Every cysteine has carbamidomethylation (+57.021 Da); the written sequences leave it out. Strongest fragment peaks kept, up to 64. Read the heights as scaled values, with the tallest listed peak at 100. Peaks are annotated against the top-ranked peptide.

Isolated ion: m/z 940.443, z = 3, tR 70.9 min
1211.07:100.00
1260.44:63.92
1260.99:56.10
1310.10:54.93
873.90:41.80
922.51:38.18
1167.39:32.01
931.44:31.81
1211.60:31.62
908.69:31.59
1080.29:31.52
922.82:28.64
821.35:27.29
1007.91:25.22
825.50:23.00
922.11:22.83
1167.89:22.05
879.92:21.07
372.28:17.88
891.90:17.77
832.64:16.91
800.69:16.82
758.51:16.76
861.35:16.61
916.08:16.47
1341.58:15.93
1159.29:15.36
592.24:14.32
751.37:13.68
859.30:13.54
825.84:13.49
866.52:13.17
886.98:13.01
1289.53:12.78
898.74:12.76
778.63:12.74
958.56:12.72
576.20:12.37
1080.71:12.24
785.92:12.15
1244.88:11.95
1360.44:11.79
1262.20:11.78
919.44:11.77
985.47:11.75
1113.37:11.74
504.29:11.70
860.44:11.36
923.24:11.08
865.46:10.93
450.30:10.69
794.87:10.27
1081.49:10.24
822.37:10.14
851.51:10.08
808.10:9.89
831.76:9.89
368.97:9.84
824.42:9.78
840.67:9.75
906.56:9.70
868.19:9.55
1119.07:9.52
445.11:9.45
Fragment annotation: 592.24 is y5 | 1080.29 is y11 | 866.52 is y18^2+ | 1119.07 is y23^2+ | 1167.39 is y24^2+ | 1211.07 is y25^2+ | 1260.44 is y26^2+ | 1310.10 is y27^2+ | 873.90 is y27^3+ | 1360.44 is y28^2+ | 898.74 is b19^2+ | 861.35 is b18-18^2+ | 821.35 is y8 or b17^2+
Putative peptide: VTVVSPGYIATDHAASAVGSDGTADENSK (confidence 90%)
Mods: none | Calculated monoisotopic mass: 2818.3257 Da | Share of listed intensity explained: 34% | Bonds covered: 10 of 28 | Protein match: Ketoreductase domain-containing protein (AB1Y20_018683, A0AB34JSH3) | Residues: 212-240 | Organism: Prymnesium parvum | Neutral mass: 2818.307 Da

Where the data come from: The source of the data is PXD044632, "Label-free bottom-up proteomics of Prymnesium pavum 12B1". The biological source of the sample is Prymnesium parvum. Experimental condition: strain: 12B1; material: lyophilized cell pellet; extract: tryptic peptides (urea/SDS lysate). Digestion enzyme: trypsin. The measurements used Orbitrap Fusion as the mass spectrometer and CID for fragmentation. Low-resolution MS/MS; allow 0.5 m/z on fragment masses.